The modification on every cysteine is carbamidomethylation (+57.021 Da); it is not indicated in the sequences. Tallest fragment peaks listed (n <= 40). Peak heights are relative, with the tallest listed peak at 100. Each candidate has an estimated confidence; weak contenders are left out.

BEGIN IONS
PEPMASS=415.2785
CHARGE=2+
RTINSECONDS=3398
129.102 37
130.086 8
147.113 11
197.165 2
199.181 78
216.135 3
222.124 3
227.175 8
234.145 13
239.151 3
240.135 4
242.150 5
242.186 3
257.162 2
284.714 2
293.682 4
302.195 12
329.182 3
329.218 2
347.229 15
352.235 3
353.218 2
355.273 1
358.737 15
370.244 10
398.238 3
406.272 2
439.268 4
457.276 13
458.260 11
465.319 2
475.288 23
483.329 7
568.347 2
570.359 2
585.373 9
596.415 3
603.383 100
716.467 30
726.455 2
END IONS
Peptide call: LIKQLSK (confidence 0.99)
Molecular formula: C38H72N10O10
Calculated mass: 828.5433 Da
Precursor error: -1.0 ppm
Intensity explained: 93%
Observed mass: 828.542 Da
Order taken from the database: none
Interpreted peaks: 147.113: y1 | 234.145: y2 | 347.229: y3 | 475.288: y4 | 603.383: y5 | 302.195: y5(2+) | 716.467: y6 | 358.737: y6(2+) | 227.175: b2 | 355.273: b3 | 483.329: b4 | 596.415: b5 | 129.102: y1-H2O | 130.086: y1-NH3 | 216.135: y2-H2O | 329.218: y3-H2O | 457.276: y4-H2O | 458.260: y4-NH3 | 585.373: y5-H2O | 293.682: y5-NH3(2+) | 465.319: b4-H2O | 199.181: a2 | 406.272: precursor-H2O(2+) | 242.150: int(QL) | 242.186: int(IK) | 257.162: int(KQ) | 329.182: int(QLS) | 370.244: int(IKQ)

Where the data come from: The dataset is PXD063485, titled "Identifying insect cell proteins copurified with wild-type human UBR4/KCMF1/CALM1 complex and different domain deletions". Organism: Trichoplusia ni. Experimental condition: strain: High Five cells; material: purified recombinant human UBR4/KCMF1/CALM1 complex with copurified insect proteins; extract: HisTrap affinity and size-exclusion purification. The peptides result from digestion with Asp-N. Acquisition: HCD on Orbitrap Exploris 480.